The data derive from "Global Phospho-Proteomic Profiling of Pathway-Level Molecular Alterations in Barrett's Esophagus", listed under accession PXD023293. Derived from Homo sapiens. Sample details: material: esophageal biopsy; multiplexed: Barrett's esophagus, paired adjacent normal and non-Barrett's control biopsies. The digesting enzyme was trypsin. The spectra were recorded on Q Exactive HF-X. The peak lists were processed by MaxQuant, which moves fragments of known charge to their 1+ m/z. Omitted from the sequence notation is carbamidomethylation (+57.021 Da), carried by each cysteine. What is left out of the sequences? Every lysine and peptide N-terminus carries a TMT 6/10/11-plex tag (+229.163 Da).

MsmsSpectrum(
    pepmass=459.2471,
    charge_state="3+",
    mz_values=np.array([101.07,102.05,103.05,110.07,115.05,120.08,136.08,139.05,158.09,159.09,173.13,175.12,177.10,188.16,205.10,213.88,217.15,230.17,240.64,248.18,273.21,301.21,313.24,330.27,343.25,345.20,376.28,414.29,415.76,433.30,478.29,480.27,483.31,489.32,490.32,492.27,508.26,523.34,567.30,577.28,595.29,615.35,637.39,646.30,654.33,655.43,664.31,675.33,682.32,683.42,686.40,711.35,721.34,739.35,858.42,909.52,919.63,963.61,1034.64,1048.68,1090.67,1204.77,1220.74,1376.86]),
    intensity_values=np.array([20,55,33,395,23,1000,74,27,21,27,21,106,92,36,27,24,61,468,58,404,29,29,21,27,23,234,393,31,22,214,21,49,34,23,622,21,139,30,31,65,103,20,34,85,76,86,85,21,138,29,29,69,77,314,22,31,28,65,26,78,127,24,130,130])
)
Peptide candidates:
- DYSSGFGGK | 99%
Formula: C56[13C]8H96N12[15N]2O19
Calculated mass: 1374.7185 Da
Precursor mass error: +0.7 ppm
Intensity explained: 64%
Bonds covered: 8 of 8
Precursor neutral mass: 1374.719 Da
Fragment annotation:
ion	m/z
int(GG)	115.05
Imm-F	120.08
Imm-Y	136.08
int(GF-CO)	177.10
int(GF)	205.10
y2++	217.15
cleaved tag	230.17
b1	345.20
y1	376.28
y2	433.30
a2	480.27
y3	490.32
b2	508.26
a3	567.30
b3-H2O	577.28
b3	595.29
y4	637.39
a4	654.33
b4-H2O	664.31
b4	682.32
a5	711.35
b5-H2O	721.34
b5	739.35